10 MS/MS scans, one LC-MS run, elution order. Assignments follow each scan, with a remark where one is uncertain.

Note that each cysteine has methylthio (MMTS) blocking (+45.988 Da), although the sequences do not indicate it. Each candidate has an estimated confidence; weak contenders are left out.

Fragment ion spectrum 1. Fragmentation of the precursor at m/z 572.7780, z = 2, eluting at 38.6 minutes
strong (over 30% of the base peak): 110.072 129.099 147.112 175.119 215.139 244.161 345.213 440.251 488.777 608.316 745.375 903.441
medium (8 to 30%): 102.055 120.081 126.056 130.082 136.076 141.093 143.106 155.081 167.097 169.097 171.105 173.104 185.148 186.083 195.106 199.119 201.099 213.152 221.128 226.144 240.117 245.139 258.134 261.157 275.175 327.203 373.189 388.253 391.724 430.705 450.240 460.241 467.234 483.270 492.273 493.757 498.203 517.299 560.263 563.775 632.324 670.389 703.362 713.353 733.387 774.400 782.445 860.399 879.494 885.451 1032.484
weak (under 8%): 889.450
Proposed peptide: GGAVDHGTAFGR
Confidence: medium, 80%
Observed mass: 1143.541 Da
Fragment matches:
y6: 608.316
y1: 175.119
Imm-H: 110.072
y7: 745.375
y8: 860.399
y7^2: 373.189
prec-H2O^2: 563.775
Imm-F: 120.081
y4: 450.240
y8^2: 430.705

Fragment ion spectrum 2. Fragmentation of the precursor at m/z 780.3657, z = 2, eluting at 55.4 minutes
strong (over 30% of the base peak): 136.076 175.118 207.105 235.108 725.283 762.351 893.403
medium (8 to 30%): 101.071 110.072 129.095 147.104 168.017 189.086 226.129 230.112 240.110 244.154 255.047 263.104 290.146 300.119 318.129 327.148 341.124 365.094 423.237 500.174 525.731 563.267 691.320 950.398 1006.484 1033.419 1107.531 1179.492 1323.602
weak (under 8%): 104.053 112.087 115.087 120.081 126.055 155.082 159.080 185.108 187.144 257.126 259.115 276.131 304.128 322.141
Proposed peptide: YASETLMAQSEEAK with an M+2 precursor
Confidence: high, 99%
Observed mass: 1558.717 Da (M+2 peak)
Fragment matches:
y7: 762.351
Imm-Y: 136.076
y8: 893.403
b2: 235.108
y9: 1006.484
y10: 1107.531
Imm-Q: 101.071
y12: 1323.602
y5: 563.267
y6: 691.320
internal SET-H2O: 300.119
internal SET: 318.129
b3-H2O: 304.128
b3: 322.141
Imm-M: 104.053

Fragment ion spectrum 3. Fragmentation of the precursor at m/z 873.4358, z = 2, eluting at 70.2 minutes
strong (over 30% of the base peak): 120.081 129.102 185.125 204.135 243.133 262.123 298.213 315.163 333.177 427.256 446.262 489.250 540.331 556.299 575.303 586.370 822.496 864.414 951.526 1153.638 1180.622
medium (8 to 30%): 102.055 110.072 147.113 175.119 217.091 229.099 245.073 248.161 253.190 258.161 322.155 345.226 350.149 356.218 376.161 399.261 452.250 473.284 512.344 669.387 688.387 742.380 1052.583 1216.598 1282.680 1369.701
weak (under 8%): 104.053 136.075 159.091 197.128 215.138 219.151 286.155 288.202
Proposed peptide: FNNSETTEHVIQGLR with an M+1 precursor
Confidence: high, 99%
Observed mass: 1744.857 Da (M+1 peak)
Fragment matches:
Imm-F: 120.081
y10: 1153.638
y7: 822.496
y5: 586.370
prec-NH3^2: 864.414
b2: 262.123
y8: 951.526
y9: 1052.583
y12: 1369.701
y4: 473.284
y11: 1282.680
y1: 175.119
y13^2: 742.380
Imm-E: 102.055
y3: 345.226
Imm-H: 110.072
b3: 376.161
y2: 288.202

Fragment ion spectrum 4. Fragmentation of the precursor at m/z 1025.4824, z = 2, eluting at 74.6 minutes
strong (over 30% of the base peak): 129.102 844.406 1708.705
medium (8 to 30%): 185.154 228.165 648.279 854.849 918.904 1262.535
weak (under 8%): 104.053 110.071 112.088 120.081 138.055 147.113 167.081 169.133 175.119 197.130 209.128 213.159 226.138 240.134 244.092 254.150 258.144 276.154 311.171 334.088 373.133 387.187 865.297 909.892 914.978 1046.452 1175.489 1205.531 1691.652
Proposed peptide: LVKPSCLSESDPVNEEEK with an M+1 precursor
Confidence: high, 99%
Observed mass: 2048.950 Da (M+1 peak)
Fragment matches:
y1-H2O: 129.102
y15: 1708.705
y7: 844.406
y16^2: 918.904
y15^2: 854.849
y11: 1262.535
y5: 648.279
b11: 1205.531
y9: 1046.452
y16-H2O^2: 909.892
y1: 147.113
y10: 1175.489
y15-NH3: 1691.652
internal PSC: 334.088
y2-H2O: 258.144
y2: 276.154
b2: 213.159
y3-H2O: 387.187
internal PVN: 311.171
internal NEE: 373.133
internal NE: 244.092

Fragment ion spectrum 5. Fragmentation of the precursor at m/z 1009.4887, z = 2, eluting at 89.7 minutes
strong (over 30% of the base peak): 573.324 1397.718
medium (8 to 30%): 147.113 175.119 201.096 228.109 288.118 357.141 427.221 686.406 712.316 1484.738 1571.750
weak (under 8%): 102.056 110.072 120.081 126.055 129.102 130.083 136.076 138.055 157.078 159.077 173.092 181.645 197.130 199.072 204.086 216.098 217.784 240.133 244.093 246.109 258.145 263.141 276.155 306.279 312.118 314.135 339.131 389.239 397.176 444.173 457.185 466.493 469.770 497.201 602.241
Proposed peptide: AESSASSPEELNEIPSLEK with an M+1 precursor
Confidence: high, 98%
Observed mass: 2016.963 Da (M+1 peak)
Fragment matches:
y5: 573.324
y12: 1397.718
y6: 686.406
y13: 1484.738
b4-H2O: 357.141
b3: 288.118
internal PEELNE: 712.316
internal EIPS: 427.221
y1: 147.113
y1-H2O: 129.102
b7-H2O: 602.241
y2-H2O: 258.145
internal SA: 159.077
y3: 389.239
internal SSA: 246.109
Imm-E: 102.056
internal SPE: 314.135
y2: 276.155
internal NE-CO: 216.098
a2: 173.092
internal NE: 244.093

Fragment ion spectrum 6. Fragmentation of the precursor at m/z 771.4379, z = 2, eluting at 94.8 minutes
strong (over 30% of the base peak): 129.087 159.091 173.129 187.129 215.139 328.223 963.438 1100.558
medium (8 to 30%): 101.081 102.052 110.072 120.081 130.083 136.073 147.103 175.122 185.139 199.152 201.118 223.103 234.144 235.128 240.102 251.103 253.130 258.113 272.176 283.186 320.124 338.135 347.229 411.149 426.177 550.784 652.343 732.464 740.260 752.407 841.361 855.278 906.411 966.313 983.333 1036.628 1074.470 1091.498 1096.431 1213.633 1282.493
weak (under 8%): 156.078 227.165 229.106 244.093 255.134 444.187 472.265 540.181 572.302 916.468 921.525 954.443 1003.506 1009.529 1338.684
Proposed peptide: TLIIPSADDQQVLK with an M+1 precursor
Confidence: medium, 70%
Observed mass: 1540.861 Da (M+1 peak)
Fragment matches:
b2: 215.139
y10: 1100.558
b3: 328.223
y10^2: 550.784
y11: 1213.633
y8: 916.468
y9: 1003.506

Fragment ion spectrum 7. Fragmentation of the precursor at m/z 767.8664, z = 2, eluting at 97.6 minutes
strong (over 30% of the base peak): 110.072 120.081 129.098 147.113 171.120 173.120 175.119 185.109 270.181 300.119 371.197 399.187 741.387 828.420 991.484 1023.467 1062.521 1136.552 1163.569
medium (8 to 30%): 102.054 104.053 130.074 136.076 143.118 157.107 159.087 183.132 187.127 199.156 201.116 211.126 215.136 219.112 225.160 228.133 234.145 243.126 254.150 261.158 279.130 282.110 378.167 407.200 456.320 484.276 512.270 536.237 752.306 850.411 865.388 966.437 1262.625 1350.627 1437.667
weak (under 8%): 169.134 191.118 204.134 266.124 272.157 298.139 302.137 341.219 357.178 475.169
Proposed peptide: PSDVLGTITDEEMK
Confidence: high, 99%
Error: -3.3 ppm; Observed mass: 1533.718 Da
Fragment matches:
y9: 1023.467
b3: 300.119
b4: 399.187
y10: 1136.552
internal VLG: 270.181
y1: 147.113
y6: 752.306
b3-H2O: 282.110
y13: 1437.667
y8: 966.437
y4: 536.237
y7: 865.388
y12: 1350.627
Imm-E: 102.054
internal LGT-H2O: 254.150
y3: 407.200
b5: 512.270
a5: 484.276
Imm-M: 104.053
internal TDEE: 475.169
internal LGT: 272.157

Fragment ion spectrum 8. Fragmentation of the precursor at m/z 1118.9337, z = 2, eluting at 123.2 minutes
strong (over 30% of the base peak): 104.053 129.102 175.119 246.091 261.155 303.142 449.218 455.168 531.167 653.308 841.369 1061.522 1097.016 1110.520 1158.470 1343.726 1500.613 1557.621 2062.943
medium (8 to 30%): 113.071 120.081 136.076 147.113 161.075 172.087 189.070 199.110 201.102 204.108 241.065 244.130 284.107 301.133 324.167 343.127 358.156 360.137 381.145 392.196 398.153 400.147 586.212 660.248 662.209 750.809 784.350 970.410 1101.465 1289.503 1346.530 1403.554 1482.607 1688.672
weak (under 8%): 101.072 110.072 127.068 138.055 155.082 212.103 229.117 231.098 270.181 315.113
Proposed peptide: GMGMGNMGPGGMGMEGMGFGMNK with an M+1 precursor
Confidence: high, 98%
Observed mass: 2235.853 Da (M+1 peak)
Fragment matches:
y16: 1557.621
y15: 1500.613
y6: 653.308
y8: 841.369
y11: 1158.470
b3: 246.091
y4: 449.218
y2: 261.155
b6-NH3: 531.167
Imm-M: 104.053
y1-H2O: 129.102
y9: 970.410
b7-NH3: 662.209
b2: 189.070
y13: 1346.530
y7: 784.350
y15^2: 750.809
y17: 1688.672
y14: 1403.554
y1: 147.113
y10: 1101.465
y2-NH3: 244.130
y15-H2O: 1482.607
y12: 1289.503
y3: 392.196
internal GMGN: 360.137
a2: 161.075
Imm-F: 120.081
internal GP: 155.082
internal GPG: 212.103

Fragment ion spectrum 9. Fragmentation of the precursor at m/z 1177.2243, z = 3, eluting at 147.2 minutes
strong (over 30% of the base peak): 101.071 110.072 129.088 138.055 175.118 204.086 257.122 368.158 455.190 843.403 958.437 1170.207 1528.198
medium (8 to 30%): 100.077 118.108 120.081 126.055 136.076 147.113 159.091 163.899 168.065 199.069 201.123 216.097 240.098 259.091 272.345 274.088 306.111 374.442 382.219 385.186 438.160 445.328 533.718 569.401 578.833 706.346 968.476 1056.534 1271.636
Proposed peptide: QQQSPDALESSQLEEEVDELSLIDHSEIMAR with an M+3 precursor
Confidence: fairly high, 90%
Observed mass: 3528.651 Da (M+3 peak)
Fragment matches:
y27^2: 1528.198
prec-H2O^3: 1170.207
Imm-H: 110.072
a1: 101.071
y7: 843.403
y1: 175.118
y8: 958.437
b2: 257.122
b4-NH3: 455.190
b3-NH3: 368.158
y11: 1271.636
b2-NH3: 240.098
internal EE: 259.091
y6: 706.346
internal LS: 201.123
internal QS: 216.097
b3: 385.186

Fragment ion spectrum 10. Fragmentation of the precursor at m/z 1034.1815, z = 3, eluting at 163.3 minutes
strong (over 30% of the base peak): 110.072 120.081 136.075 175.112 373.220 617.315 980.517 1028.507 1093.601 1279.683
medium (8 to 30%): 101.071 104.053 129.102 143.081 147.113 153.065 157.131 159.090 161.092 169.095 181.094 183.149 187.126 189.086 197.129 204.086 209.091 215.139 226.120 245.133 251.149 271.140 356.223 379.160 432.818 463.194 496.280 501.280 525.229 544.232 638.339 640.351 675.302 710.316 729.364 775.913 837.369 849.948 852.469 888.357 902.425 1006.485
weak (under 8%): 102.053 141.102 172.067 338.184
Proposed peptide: QPSTQNDTYSMLALGNVWLQTLHQPTR with an M+1 precursor
Confidence: low, 60%
Not ruled out: QPSTQNDTYSMLALGN[+0.9840]VWLQTLHQPTR (very low, 25%)
Observed mass: 3099.523 Da (M+1 peak)
Fragment matches, assuming the first:
y10: 1279.683
y3: 373.220
Imm-H: 110.072
Imm-Y: 136.075
Imm-W: 159.090
y4: 501.280
y5: 638.339
y7: 852.469
Imm-M: 104.053
y10^2: 640.351
b5-NH3: 525.229
a1: 101.071
internal TL: 215.139
internal GNV: 271.140
internal TL-H2O: 197.129
internal ST-CO: 161.092
internal ML: 245.133
b2: 226.120
internal ST: 189.086
internal LH: 251.149
b2-NH3: 209.091

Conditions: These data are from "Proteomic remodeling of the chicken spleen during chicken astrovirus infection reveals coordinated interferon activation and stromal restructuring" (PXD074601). Sample from Gallus gallus. Recorded for this sample: strain: specific-pathogen-free White Leghorn; material: spleen; time: 4 days post-infection. Protein cleavage by trypsin. Instrument = Q Exactive.